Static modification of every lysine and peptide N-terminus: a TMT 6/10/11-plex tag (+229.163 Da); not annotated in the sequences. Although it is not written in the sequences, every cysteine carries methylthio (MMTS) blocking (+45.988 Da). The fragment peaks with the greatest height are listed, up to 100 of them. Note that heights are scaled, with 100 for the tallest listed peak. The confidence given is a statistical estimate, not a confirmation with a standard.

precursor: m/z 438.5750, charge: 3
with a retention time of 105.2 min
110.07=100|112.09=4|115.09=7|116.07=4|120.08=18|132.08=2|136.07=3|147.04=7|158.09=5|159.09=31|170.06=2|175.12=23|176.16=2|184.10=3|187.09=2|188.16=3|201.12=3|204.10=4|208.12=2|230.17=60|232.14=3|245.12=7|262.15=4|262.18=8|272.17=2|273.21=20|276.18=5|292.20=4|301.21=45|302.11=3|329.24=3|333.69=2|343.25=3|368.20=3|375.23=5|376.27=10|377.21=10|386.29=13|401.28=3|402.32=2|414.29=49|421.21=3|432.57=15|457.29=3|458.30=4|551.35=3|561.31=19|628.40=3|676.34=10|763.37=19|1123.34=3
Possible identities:
* ALHSDWLSR 99%
Calculated monoisotopic mass: 1312.7091 Da
Bond coverage: 8 of 8
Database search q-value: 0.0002
Source protein: N(4)-(Beta-N-acetylglucosaminyl)-L-asparaginase (Aga, P30919)
Location: 153-161
Protein's organism: Rattus norvegicus
Order not shown by the fragments: none
Peak labels:
110.07: immonium H
230.17: intact tag
414.29: b2
301.21: b1
159.09: immonium W
175.12: y1
273.21: a1
763.37: y6
561.31: y4
432.57: parent-H2O+++
386.29: a2
676.34: y5
377.21: b5++
245.12: y2-NH3
276.18: b3++
158.09: y1-NH3
375.23: y3
112.09: immonium R-NH3
262.15: y2
302.11: internal DW
368.20: b5-H2O++
201.12: internal LS
551.35: b3

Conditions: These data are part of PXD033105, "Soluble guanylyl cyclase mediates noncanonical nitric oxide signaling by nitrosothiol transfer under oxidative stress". The study covers Mus musculus and Rattus norvegicus. Protease used: trypsin. Tandem mass spectra were obtained on Q Exactive HF.